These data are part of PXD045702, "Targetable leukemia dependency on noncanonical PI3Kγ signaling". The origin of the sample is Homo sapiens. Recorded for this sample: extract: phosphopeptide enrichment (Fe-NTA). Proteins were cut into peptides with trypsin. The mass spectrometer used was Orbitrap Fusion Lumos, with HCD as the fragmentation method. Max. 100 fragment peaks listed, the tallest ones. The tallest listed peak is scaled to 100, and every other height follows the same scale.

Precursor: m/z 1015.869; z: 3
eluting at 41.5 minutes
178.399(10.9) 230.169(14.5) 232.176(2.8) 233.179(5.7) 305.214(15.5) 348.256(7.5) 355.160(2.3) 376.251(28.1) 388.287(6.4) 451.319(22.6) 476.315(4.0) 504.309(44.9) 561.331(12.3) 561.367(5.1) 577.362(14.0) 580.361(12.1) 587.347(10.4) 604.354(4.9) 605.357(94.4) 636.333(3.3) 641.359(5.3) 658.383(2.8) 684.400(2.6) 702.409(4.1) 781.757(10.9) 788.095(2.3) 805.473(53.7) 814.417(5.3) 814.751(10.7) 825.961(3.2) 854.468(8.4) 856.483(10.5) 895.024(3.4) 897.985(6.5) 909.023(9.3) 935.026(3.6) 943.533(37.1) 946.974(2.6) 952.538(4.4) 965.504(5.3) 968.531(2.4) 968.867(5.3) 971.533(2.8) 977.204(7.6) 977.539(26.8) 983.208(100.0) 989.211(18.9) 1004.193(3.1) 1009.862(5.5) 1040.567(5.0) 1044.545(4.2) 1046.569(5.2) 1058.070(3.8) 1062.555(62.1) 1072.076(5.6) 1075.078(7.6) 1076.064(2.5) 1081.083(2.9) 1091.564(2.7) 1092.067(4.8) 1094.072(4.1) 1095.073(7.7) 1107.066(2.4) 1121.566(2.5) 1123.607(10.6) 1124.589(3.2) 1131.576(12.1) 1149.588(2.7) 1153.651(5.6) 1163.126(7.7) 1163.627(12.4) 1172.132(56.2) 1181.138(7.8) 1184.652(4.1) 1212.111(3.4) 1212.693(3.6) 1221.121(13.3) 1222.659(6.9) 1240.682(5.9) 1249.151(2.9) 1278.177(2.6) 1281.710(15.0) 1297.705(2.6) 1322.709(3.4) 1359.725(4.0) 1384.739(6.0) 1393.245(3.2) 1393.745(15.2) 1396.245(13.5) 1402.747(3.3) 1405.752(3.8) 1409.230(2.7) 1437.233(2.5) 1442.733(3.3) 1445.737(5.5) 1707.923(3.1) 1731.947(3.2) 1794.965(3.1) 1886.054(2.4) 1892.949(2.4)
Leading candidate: [TMTpro]-AQTPPGPSLSGSK[TMTpro]S[Phospho]PC[Carbamidomethyl]PQEK[TMTpro] 98%
Modified residues: a TMTpro tag on the N-terminus, a TMTpro tag on K13, phosphorylation on S14, carbamidomethylation on C16 and a TMTpro tag on K20; Elemental formula: C110[13C]21H217N28[15N]6O43PS; Monoisotopic mass: 3044.5824 Da; Bonds covered: 16 of 19; Protein's organism: Homo sapiens; Observed mass: 3044.585 Da; Residues whose order the peaks leave open: P5-G6, P7-S8, P17-Q18
Ion assignments: tag ion at 305.214, a_1 at 348.256, internal PQE at 355.160, b_1 at 376.251, y_1 at 451.319, a_2 at 476.315, b_2 at 504.309, a_3 at 577.362, y_2 at 580.361, b_3-18 at 587.347, b_3 at 605.357, b_4-18 at 684.400, b_4 at 702.409, y_4 at 805.473, y_17^3+ at 814.417, y_17^3+ 13C at 814.751, y_9-98^2+ at 825.961, y_10-98^2+ at 854.468, b_6 at 856.483, y_11-98^2+ at 897.985, b_13^2+ at 909.023, b_14-98^2+ at 943.533, y_11^2+ at 946.974, y_5 at 965.504, precursor-98^3+ at 983.208, precursor-18^3+ at 1009.862, b_8 at 1040.567, y_6-18 at 1044.545, y_14-98^2+ at 1046.569, y_6 at 1062.555, b_16-98^2+ at 1072.076, y_15-98^2+ at 1075.078, y_16-98^2+ at 1123.607, y_7-98 at 1131.576, b_9 at 1153.651, y_17-98^2+ at 1172.132, y_17-18^2+ at 1212.111, a_10 at 1212.693, y_17^2+ at 1221.121, b_10 at 1240.682, b_19-98^2+ at 1249.151, b_11 at 1297.705, b_12 at 1384.739, y_10-98 at 1707.923, y_11-98 at 1794.965, b_14-98 at 1886.054, y_11 at 1892.949